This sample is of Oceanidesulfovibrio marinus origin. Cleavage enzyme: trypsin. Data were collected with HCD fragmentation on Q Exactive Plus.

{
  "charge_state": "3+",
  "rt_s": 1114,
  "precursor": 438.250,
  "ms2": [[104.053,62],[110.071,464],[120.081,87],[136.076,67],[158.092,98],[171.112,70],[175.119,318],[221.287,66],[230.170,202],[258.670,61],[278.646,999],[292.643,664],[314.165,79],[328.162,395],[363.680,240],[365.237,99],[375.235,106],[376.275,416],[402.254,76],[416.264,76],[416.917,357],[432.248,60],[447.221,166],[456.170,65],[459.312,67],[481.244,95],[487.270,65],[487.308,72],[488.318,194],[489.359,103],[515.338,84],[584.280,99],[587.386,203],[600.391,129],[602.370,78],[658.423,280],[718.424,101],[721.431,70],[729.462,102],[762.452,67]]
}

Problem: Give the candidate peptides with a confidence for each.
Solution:
1. [TMT6plex]-GC[Carbamidomethyl]HAAVLLSR, 0.99

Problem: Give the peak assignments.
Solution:
* 110.071 = immonium H
* 158.092 = y1-NH3+
* 171.112 = int(AV)
* 175.119 = y1+
* 230.170 = cleaved tag
* 292.643 = b3++
* 328.162 = b4++
* 363.680 = b5++
* 365.237 = y7++
* 375.235 = y3+
* 432.248 = parent-H2O+++
* 447.221 = b2+
* 488.318 = y4+
* 584.280 = b3+
* 587.386 = y5+
* 658.423 = y6+
* 729.462 = y7+

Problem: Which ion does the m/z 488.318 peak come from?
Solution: Assignment for m/z 488.318: y4+, i.e. the last 4 residues (LLSR), charge 1+.

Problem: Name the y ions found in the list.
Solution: y1, y3, y4, y5, y6 and y7.

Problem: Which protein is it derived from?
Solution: GNAT family N-acetyltransferase (DQK91_03070, A0A6P1ZJA2), residues 93 to 102 (other genes whose proteins hold it: 1).